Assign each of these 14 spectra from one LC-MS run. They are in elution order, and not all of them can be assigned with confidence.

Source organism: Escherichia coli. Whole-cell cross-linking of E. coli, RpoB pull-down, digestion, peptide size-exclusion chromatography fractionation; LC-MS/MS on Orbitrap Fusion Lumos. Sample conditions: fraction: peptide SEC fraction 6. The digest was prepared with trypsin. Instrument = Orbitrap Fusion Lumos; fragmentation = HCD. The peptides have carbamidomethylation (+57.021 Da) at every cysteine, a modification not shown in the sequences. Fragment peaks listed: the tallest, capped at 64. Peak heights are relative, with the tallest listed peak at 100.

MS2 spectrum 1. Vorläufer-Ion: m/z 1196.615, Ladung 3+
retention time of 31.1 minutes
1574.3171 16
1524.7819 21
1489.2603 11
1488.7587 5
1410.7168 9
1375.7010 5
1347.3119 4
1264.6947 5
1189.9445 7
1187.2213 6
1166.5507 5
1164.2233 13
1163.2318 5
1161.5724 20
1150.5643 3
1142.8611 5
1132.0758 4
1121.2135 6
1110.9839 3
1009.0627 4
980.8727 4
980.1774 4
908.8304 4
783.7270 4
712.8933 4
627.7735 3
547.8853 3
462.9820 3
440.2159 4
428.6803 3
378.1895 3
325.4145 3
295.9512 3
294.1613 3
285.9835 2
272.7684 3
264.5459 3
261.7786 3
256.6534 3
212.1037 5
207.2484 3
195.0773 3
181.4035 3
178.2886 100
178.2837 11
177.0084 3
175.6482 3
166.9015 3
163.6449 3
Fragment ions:
* 1161.5724 = y20 2+
* 1488.7587 = y27 2+
* 212.1037 = b2
* 440.2159 = b4
* 1264.6947 = b13
* 1524.7819 = b29 2+
* 195.0773 = b2-NH3
* 1189.9445 = parent-H2O 3+
* 1489.2603 = y27 2+ 13C
Best candidate: NPDIVAGVAALKDHRPYVVGFAAETNNVEEYAR as its M+2 isotope [60%]; else something else [40%]

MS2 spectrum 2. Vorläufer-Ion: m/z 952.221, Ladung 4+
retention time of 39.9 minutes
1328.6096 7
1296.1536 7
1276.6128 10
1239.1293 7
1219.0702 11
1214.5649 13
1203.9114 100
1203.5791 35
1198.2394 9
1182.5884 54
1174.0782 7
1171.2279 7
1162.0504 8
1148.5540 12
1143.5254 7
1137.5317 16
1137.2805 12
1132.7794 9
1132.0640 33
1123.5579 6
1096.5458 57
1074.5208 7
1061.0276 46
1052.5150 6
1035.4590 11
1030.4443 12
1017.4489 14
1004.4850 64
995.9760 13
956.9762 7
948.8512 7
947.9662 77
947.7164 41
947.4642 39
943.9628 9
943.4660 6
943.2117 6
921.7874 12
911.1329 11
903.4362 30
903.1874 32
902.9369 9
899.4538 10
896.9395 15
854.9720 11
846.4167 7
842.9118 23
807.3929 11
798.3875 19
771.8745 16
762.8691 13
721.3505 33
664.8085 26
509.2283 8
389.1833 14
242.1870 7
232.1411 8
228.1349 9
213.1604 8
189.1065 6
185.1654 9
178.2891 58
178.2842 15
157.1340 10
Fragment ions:
* 232.1411 = y2
* 1148.5540 = y10
* 1276.6128 = y11
* 846.4167 = y15 2+
* 896.9395 = y16 2+
* 947.4642 = y17 2+
* 1004.4850 = y18 2+
* 1061.0276 = y19 2+
* 1096.5458 = y20 2+
* 1132.0640 = y21 2+
* 1182.5884 = y22 2+
* 1239.1293 = y23 2+
* 1296.1536 = y24 2+
* 1030.4443 = b9
* 1143.5254 = b10
* 1214.5649 = b11
* 1328.6096 = b12
* 664.8085 = b12 2+
* 721.3505 = b13 2+
* 771.8745 = b14 2+
* 807.3929 = b15 2+
* 842.9118 = b16 2+
* 899.4538 = b17 2+
* 995.9760 = y18-NH3 2+
* 1052.5150 = y19-NH3 2+
* 1123.5579 = y21-NH3 2+
* 1174.0782 = y22-NH3 2+
* 762.8691 = b14-H2O 2+
* 798.3875 = b15-H2O 2+
* 947.9662 = b18-NH3 2+
* 947.7164 = parent-NH3 4+
* 228.1349 = internal NL
Best candidate: VEM[+15.9949]FNHQGALANLTAAINTTTSNIQSLNTEEKDGR as its M+1 isotope [85%]; else something else [15%]
Calculated monoisotopic mass: 3803.8384 Da | Matched intensity: 58% | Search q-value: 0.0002 | Protein match: Guanosine-3',5'-bis(diphosphate) 3'-pyrophosphohydrolase (spoT, P0AG25) | Location: 631-665 | Order taken from the database: V1-A9, T21-I24, S26-D33, G34-R35

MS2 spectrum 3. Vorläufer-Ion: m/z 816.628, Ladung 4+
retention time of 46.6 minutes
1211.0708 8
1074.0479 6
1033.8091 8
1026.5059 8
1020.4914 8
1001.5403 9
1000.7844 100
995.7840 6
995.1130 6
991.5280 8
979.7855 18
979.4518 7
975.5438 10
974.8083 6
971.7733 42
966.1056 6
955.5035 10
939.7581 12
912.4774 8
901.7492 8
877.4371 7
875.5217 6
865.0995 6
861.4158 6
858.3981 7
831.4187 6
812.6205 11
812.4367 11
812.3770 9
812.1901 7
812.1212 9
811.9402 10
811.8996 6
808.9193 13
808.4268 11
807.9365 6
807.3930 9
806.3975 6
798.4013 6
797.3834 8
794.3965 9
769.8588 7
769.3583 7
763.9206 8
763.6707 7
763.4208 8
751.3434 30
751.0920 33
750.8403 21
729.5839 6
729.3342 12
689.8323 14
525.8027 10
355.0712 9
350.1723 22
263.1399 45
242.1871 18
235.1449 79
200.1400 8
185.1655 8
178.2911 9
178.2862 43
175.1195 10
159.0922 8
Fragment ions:
* 175.1195 = y1
* 806.3975 = y7
* 877.4371 = y8
* 769.3583 = y14 2+
* 861.4158 = y16 2+
* 971.7733 = y26 3+
* 1000.7844 = y27 3+
* 750.8403 = y27 4+
* 1033.8091 = y28 3+
* 263.1399 = b2
* 350.1723 = b3
* 235.1449 = a2
* 812.1212 = parent-NH3 4+
* 751.0920 = y27 4+ 13C
* 751.3434 = y27 4+ 13C2
* 769.8588 = y14 2+ 13C
* 812.3770 = parent-NH3 4+ 13C
* 812.6205 = parent-NH3 4+ 13C2
Best candidate: YVSPDEFDEMKAEALAM[+15.9949]GFTHAACGPFVR as its M+1 isotope [85%]; else something else [15%]
Calculated monoisotopic mass: 3261.4569 Da | Matched intensity: 51% | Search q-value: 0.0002 | Protein match: Lipoyl synthase (lipA, P60718) | Location: 278-306 | Order taken from the database: P4-E13, A14-L15, A16-H21, A23-V28

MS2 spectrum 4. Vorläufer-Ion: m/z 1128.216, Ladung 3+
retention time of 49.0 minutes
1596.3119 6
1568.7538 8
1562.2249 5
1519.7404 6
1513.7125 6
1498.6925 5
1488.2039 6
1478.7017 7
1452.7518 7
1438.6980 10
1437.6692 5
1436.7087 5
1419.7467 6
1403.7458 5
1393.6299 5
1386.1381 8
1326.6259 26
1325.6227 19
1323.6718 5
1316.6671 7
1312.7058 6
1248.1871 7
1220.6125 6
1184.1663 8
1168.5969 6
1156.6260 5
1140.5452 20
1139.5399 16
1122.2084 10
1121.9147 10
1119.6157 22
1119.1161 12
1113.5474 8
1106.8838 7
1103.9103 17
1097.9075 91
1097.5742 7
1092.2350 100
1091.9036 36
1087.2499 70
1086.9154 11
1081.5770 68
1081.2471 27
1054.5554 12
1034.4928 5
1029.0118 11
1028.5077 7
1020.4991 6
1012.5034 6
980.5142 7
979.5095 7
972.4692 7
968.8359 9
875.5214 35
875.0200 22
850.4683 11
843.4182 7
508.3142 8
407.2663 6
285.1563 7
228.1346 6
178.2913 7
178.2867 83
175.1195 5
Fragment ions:
* 407.2663 = y3
* 508.3142 = y4
* 850.4683 = y8
* 979.5095 = y9
* 1139.5399 = y10
* 1325.6227 = y11
* 1438.6980 = y12
* 228.1346 = b2
* 285.1563 = b3
* 1054.5554 = b10
* 1168.5969 = b11
* 843.4182 = b16 2+
* 1028.5077 = b19 2+
* 1568.7538 = y28-NH3 2+
* 980.5142 = y9 13C
* 1029.0118 = b19 2+ 13C
* 1140.5452 = y10 13C
* 1326.6259 = y11 13C
Best candidate: NLGLNKDDALNFGGQQQELWCEGGEVTFIK as its M+2 isotope [85%]; else something else [15%]
Calculated monoisotopic mass: 3379.6143 Da | Matched intensity: 19% | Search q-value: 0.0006 | Protein match: Ribosomal RNA large subunit methyltransferase F (rlmF, Q8X7W6) | Location: 205-234 | Order taken from the database: N1-L2, L4-L10, F12-Q16, Q17-E18, G23-V26, F28-K30

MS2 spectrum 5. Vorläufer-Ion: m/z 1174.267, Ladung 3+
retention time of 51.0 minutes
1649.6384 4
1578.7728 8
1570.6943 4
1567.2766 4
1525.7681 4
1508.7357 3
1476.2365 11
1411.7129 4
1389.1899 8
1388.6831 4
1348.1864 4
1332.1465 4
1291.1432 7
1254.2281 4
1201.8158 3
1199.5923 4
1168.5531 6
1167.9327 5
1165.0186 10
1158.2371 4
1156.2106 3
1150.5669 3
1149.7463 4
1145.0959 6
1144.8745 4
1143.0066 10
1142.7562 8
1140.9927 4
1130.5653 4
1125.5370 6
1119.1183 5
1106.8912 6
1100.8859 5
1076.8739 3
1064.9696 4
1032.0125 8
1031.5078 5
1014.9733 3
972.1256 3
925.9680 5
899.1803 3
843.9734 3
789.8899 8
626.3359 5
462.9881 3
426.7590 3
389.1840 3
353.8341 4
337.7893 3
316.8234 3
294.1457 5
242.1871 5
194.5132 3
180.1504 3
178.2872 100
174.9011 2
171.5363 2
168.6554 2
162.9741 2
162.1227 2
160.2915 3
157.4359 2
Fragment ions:
* 626.3359 = y10 2+
* 1578.7728 = y13
* 789.8899 = y13 2+
* 1031.5078 = y18 2+
* 1145.0959 = y20 2+
* 1291.1432 = y22 2+
* 1411.7129 = y25 2+
* 1476.2365 = y26 2+
* 1525.7681 = y27 2+
* 1167.9327 = parent-H2O 3+
* 1032.0125 = y18 2+ 13C
Best candidate: LIDQVEGALYEVKPDASIPDDDTELLRDYVK as its M+1 isotope [90%]
Calculated monoisotopic mass: 3518.7668 Da | Matched intensity: 19% | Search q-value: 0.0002 | Protein match: Anti-adapter protein IraP (iraP, P0AAP0) | Location: 48-78 | Order taken from the database: L1-Q4, G7-L9, Y10-E11, V12-K13, P14-I18, P19-D21, D22-K31

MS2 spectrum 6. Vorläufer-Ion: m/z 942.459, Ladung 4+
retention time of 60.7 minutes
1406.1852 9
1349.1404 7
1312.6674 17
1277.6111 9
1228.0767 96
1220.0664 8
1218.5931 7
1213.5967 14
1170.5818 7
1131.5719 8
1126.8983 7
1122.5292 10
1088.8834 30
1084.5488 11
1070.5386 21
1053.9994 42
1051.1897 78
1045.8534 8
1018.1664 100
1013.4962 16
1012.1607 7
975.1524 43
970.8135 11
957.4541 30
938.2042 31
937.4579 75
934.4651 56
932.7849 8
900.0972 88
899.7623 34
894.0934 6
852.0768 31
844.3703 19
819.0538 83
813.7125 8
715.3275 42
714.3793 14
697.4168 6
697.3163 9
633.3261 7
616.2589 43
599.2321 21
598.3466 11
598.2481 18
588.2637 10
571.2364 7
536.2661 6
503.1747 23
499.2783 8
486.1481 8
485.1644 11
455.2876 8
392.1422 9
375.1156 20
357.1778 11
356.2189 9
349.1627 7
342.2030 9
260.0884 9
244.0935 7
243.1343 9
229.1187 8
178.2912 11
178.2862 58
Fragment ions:
* 934.4651 = y8
* 536.2661 = y9 2+
* 1218.5931 = y10
* 1053.9994 = y17 2+
* 1122.5292 = y18 2+
* 1228.0767 = y20 2+
* 819.0538 = y20 3+
* 1277.6111 = y21 2+
* 852.0768 = y21 3+
* 1349.1404 = y22 2+
* 899.7623 = y22 3+
* 937.4579 = y23 3+
* 975.1524 = y24 3+
* 1018.1664 = y25 3+
* 1051.1897 = y26 3+
* 1088.8834 = y27 3+
* 1131.5719 = y28 3+
* 260.0884 = b3
* 375.1156 = b4
* 503.1747 = b5
* 616.2589 = b6
* 715.3275 = b7
* 844.3703 = b8
* 957.4541 = b9
* 1070.5386 = b10
* 1213.5967 = b11
* 1312.6674 = b12
* 485.1644 = b5-H2O
* 486.1481 = b5-NH3
* 598.2481 = b6-H2O
* 599.2321 = b6-NH3
* 697.3163 = b7-H2O
* 588.2637 = a6
* 938.2042 = parent-NH3 4+
* 229.1187 = internal VE
* 243.1343 = internal EI
* 244.0935 = internal DQ
* 342.2030 = internal LVE
* 349.1627 = internal PNH
* 356.2189 = internal EII
* 357.1778 = internal DQL
* 455.2876 = internal LVEI
* 499.2783 = internal EIIE[+14.0157]
* 900.0972 = y22 3+ 13C
Best candidate: SGDDQLVEIIE[+14.0157]VPNHPWFVACQFHPEFTSTPR [40%]; else something else [60%]

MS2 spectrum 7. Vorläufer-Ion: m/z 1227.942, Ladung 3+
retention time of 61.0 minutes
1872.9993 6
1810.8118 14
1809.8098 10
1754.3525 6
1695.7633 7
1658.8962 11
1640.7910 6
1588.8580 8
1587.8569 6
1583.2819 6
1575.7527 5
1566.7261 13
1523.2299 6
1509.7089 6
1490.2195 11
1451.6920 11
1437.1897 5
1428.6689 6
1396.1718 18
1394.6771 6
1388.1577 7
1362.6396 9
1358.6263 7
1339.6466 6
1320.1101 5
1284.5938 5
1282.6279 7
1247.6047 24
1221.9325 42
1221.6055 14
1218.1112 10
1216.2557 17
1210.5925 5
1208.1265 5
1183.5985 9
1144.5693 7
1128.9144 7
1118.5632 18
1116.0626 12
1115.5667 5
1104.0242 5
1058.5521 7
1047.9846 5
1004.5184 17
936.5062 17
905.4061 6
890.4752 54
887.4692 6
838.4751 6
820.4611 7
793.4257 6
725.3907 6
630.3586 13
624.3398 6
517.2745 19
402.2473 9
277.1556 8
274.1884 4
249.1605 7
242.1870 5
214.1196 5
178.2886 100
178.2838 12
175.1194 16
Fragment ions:
* 175.1194 = y1
* 274.1884 = y2
* 402.2473 = y3
* 517.2745 = y4
* 630.3586 = y5
* 793.4257 = y6
* 890.4752 = y7
* 1004.5184 = y8
* 1118.5632 = y9
* 1247.6047 = y10
* 1394.6771 = y11
* 1451.6920 = y12
* 1566.7261 = y13
* 1695.7633 = y14
* 1809.8098 = y15
* 905.4061 = y15 2+
* 1104.0242 = y19 2+
* 277.1556 = b2
* 624.3398 = b5
* 725.3907 = b6
* 838.4751 = b7
* 1587.8569 = b13
* 1658.8962 = b14
* 936.5062 = b16 2+
* 1115.5667 = b19 2+
* 1396.1718 = b24 2+
* 820.4611 = b7-H2O
* 249.1605 = a2
* 1221.6055 = parent-H2O 3+
* 1221.9325 = parent-NH3 3+
* 214.1196 = internal NV
* 242.1870 = internal LK
* 1116.0626 = b19 2+ 13C
* 1588.8580 = b13 13C
* 1810.8118 = y15 13C
Best candidate: YLSFLTLKPTM[+15.9949]YIANVNEDGFENNPYLDQVR as its M+1 isotope [55%]; else YLSFLTLKPTM[+15.9949]YIAN[+0.9840]VNEDGFENNPYLDQVR [25%]; else YLSFLTLKPTM[+15.9949]YIANVN[+0.9840]EDGFENNPYLDQVR [10%]
Protein match: Ribosome-binding ATPase YchF (ychF, P0ABU3) | Location: 193-223

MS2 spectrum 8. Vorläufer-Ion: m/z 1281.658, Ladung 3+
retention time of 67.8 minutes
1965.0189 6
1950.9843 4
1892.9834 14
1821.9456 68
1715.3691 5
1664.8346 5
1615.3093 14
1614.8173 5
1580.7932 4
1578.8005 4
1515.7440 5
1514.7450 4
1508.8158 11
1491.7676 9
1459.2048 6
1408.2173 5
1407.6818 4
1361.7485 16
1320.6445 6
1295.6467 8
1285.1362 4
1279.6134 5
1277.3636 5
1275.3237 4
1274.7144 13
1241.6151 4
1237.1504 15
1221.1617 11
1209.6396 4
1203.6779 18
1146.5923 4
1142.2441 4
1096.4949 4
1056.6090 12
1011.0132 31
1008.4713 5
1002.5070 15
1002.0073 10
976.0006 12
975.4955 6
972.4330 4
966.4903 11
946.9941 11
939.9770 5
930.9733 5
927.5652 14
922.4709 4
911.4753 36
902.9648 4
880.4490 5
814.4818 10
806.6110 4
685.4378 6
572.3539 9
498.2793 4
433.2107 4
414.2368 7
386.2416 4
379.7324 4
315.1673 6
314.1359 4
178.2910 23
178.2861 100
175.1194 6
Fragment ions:
* 175.1194 = y1
* 572.3539 = y5
* 685.4378 = y6
* 814.4818 = y7
* 927.5652 = y8
* 1056.6090 = y9
* 1203.6779 = y10
* 1274.7144 = y11
* 1361.7485 = y12
* 1508.8158 = y13
* 1821.9456 = y16
* 911.4753 = y16 2+
* 1892.9834 = y17
* 946.9941 = y17 2+
* 1614.8173 = y31 2+
* 315.1673 = b3
* 414.2368 = b4
* 1295.6467 = b13
* 1491.7676 = b15
* 1578.8005 = b16
* 939.9770 = b19 2+
* 975.4955 = b20 2+
* 1011.0132 = b21 2+
* 1514.7450 = b30 2+
* 902.9648 = y16-NH3 2+
* 880.4490 = b18-H2O 2+
* 930.9733 = b19-H2O 2+
* 966.4903 = b20-H2O 2+
* 1002.0073 = b21-H2O 2+
* 1002.5070 = b21-NH3 2+
* 386.2416 = a4
* 1275.3237 = parent-H2O 3+
* 314.1359 = internal PSE
* 976.0006 = b20 2+ 13C
* 1615.3093 = y31 2+ 13C
Best candidate: LSNVTVGAGMVHEPVSQATAAPSEFSAFELELNALVR as its M+1 isotope [90%]
Calculated monoisotopic mass: 3840.9356 Da | Matched intensity: 61% | Protein match: Sulfate adenylyltransferase subunit 1 (cysN, Q8X7X7) | Location: 424-460 | Order taken from the database: L1-N3, T5-V6, G7-E13, P14-V15, Q17-T19, P22-E24, N33-V36

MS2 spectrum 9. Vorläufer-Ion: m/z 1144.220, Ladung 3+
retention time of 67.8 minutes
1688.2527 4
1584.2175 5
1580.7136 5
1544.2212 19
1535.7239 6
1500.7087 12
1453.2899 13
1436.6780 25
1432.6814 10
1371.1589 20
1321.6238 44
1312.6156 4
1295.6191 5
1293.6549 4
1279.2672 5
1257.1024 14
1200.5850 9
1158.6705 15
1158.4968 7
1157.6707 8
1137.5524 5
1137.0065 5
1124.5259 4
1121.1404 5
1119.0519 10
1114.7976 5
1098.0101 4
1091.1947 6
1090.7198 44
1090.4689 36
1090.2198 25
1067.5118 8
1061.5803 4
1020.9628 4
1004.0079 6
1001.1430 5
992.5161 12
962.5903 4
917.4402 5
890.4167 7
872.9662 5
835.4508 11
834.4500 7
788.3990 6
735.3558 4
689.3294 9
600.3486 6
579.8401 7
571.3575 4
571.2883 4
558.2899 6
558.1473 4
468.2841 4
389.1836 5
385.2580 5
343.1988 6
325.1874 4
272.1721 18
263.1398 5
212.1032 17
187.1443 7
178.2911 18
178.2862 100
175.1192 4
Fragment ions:
* 175.1192 = y1
* 600.3486 = y5
* 992.5161 = y8
* 1295.6191 = y11
* 1432.6814 = y12
* 890.4167 = y15 2+
* 1257.1024 = y21 2+
* 1321.6238 = y22 2+
* 1371.1589 = y23 2+
* 1436.6780 = y24 2+
* 1500.7087 = y25 2+
* 1544.2212 = y26 2+
* 1067.5118 = y27 3+
* 1091.1947 = y28 3+
* 343.1988 = b4
* 558.2899 = b6
* 689.3294 = b7
* 788.3990 = b8
* 917.4402 = b9
* 1312.6156 = y22-H2O 2+
* 1535.7239 = y26-NH3 2+
* 212.1032 = b3-H2O
* 325.1874 = b4-H2O
Best candidate: ASALSQMVENYETLIFEAHSTDYQTPQSLR as its M+1 isotope [90%]
Calculated monoisotopic mass: 3428.6194 Da | Matched intensity: 36% | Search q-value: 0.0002 | Protein match: D-tagatose-1,6-bisphosphate aldolase subunit KbaZ (kbaZ, P0C8K0) | Location: 244-273 | Order taken from the database: A1-S2, N10-I15, F16-A18, S20-D22, Y23-T25, P26-L29

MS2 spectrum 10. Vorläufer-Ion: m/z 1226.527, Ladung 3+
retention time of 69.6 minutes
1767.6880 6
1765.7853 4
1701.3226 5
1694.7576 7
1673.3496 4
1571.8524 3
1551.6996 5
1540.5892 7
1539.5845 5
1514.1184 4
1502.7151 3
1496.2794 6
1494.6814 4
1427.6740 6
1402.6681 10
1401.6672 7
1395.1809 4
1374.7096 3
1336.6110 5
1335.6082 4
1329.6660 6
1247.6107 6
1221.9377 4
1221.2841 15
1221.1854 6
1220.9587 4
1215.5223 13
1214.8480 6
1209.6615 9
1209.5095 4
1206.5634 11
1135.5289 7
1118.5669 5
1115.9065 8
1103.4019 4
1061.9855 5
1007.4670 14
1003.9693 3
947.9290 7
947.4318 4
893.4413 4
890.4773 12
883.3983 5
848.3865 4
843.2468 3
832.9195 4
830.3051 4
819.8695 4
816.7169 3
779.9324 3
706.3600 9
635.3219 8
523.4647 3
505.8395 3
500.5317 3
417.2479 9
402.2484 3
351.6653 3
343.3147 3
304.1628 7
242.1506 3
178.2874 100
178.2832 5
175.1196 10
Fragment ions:
* 175.1196 = y1
* 304.1628 = y2
* 417.2479 = y3
* 635.3219 = y5
* 706.3600 = y6
* 1007.4670 = y8
* 1135.5289 = y9
* 1206.5634 = y10
* 1335.6082 = y11
* 1694.7576 = y16
* 1765.7853 = y17
* 883.3983 = y17 2+
* 947.4318 = y18 2+
* 1003.9693 = y19 2+
* 947.9290 = y18 2+ 13C
* 1336.6110 = y11 13C
Best candidate: M[+15.9949]FSGEYDSADCYLDIQAGSGGTEAQDWASMLER as its M+1 isotope [90%]
Calculated monoisotopic mass: 3675.5076 Da | Matched intensity: 25% | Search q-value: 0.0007 | Protein match: Peptide chain release factor 2 (prfB, P66024) | Location: 118-150 | Order taken from the database: M1-D14, G18-T22, D26-W27, S29-M30

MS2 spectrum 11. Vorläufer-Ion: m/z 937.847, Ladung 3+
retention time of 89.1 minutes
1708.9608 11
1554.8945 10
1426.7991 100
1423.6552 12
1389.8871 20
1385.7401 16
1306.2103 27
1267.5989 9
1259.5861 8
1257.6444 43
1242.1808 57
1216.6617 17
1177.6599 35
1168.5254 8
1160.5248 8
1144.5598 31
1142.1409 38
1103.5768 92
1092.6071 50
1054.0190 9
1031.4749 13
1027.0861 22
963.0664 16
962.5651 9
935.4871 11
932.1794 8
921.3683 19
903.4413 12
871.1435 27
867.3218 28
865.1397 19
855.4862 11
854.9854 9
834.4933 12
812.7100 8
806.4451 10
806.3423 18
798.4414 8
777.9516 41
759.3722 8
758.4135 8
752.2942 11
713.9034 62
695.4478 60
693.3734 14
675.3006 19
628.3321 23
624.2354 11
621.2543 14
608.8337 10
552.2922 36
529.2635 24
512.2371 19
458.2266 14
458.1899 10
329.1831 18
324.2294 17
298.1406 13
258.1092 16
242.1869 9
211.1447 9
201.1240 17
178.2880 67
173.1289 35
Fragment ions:
* 806.4451 = y7
* 935.4871 = y8
* 1103.5768 = y10
* 552.2922 = y10 2+
* 1216.6617 = y11
* 608.8337 = y11 2+
* 1426.7991 = y13
* 713.9034 = y13 2+
* 1554.8945 = y14
* 777.9516 = y14 2+
* 834.4933 = y15 2+
* 962.5651 = y17 2+
* 1027.0861 = y18 2+
* 1092.6071 = y19 2+
* 1142.1409 = y20 2+
* 1177.6599 = y21 2+
* 1242.1808 = y22 2+
* 1306.2103 = y23 2+
* 871.1435 = y23 3+
* 201.1240 = b2
* 329.1831 = b3
* 458.2266 = b4
* 529.2635 = b5
* 628.3321 = b6
* 759.3722 = b7
* 1031.4749 = b9
* 1144.5598 = b10
* 1257.6444 = b11
* 1385.7401 = b12
* 693.3734 = b12 2+
* 798.4414 = b14 2+
* 1708.9608 = b15
* 854.9854 = b15 2+
* 512.2371 = b5-NH3
* 173.1289 = a2
* 932.1794 = parent-NH3 3+
* 211.1447 = internal PI
* 242.1869 = internal IK
* 258.1092 = internal QE
* 298.1406 = internal PAE
* 324.2294 = internal PIL
* 855.4862 = b15 2+ 13C
* 963.0664 = y17 2+ 13C
Best candidate: SLQEAVMEE[+14.0157]IIKPILPAEWLTSATK [80%]; else SLQEAVME[+14.0157]EIIKPILPAEWLTSATK [10%]
Same sequence; the site is what is uncertain.
Protein match: S-adenosylmethionine synthase (metK, P0A819) | Location: 198-222

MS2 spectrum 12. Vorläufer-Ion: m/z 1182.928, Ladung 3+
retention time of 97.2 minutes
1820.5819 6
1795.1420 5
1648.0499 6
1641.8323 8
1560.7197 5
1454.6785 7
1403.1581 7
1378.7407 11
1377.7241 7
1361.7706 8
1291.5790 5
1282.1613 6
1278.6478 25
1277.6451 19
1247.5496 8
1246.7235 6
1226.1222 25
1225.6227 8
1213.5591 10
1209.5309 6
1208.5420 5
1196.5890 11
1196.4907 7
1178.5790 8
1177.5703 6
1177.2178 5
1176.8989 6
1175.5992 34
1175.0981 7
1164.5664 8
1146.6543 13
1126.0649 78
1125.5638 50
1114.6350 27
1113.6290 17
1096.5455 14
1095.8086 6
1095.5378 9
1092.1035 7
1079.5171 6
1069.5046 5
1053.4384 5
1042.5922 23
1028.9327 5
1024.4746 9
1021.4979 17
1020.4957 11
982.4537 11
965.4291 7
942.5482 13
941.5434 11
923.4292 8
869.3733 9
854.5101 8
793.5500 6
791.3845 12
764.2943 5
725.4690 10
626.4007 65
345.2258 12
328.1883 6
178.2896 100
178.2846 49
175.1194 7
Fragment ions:
* 175.1194 = y1
* 345.2258 = y3
* 626.4007 = y6
* 725.4690 = y7
* 854.5101 = y8
* 941.5434 = y9
* 1042.5922 = y10
* 1113.6290 = y11
* 1020.4957 = y18 2+
* 1125.5638 = y20 2+
* 1175.0981 = y21 2+
* 1225.6227 = y22 2+
* 1282.1613 = y23 2+
* 869.3733 = b7
* 982.4537 = b8
* 1095.5378 = b9
* 1196.5890 = b10
* 965.4291 = b8-NH3
* 1178.5790 = b10-H2O
* 1277.6451 = b11-H2O
* 764.2943 = internal PFECET
* 942.5482 = y9 13C
* 1096.5455 = b9 13C
* 1114.6350 = y11 13C
* 1126.0649 = y20 2+ 13C
* 1175.5992 = y21 2+ 13C
* 1226.1222 = y22 2+ 13C
* 1278.6478 = b11-H2O 13C
Best candidate: YDANEYLLLTVPLPFECETYATSEVPLAGLR as its M+2 isotope [99%]
Calculated monoisotopic mass: 3543.7483 Da | Matched intensity: 57% | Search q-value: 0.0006 | Protein match: HTH-type transcriptional regulator YqhC (yqhC, Q46855) | Location: 89-119 | Order taken from the database: Y1-L7, P12-L13, P14-Y20, P26-A28, G29-L30

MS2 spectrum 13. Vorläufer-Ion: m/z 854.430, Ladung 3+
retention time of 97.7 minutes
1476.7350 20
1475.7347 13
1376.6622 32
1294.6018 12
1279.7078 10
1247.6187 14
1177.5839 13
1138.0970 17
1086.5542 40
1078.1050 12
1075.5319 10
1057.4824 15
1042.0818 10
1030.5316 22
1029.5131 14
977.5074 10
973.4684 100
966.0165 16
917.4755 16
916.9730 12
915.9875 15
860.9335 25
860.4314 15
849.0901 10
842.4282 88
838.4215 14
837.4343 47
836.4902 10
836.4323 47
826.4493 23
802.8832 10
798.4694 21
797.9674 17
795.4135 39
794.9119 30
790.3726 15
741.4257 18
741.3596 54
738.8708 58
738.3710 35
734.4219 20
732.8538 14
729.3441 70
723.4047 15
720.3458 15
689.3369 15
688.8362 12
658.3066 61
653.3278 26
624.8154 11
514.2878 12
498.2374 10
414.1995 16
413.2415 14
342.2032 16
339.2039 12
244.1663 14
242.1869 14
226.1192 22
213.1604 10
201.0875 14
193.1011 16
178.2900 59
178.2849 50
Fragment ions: nothing assigned
Best candidate: not identified

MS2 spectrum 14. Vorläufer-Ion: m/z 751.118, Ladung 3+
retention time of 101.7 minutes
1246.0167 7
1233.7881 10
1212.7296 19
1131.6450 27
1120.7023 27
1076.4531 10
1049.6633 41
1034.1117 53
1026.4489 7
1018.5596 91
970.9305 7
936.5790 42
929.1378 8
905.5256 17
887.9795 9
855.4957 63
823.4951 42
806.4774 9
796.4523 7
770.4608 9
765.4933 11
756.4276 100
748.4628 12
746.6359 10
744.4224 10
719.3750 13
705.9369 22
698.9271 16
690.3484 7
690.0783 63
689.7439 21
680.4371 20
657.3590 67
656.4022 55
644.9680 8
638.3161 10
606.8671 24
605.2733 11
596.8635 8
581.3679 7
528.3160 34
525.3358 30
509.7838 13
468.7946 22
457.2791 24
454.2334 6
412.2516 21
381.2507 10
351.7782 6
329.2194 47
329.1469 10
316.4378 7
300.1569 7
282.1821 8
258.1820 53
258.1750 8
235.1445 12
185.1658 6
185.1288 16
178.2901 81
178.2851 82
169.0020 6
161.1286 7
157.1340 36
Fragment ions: nothing assigned
Best candidate: unidentified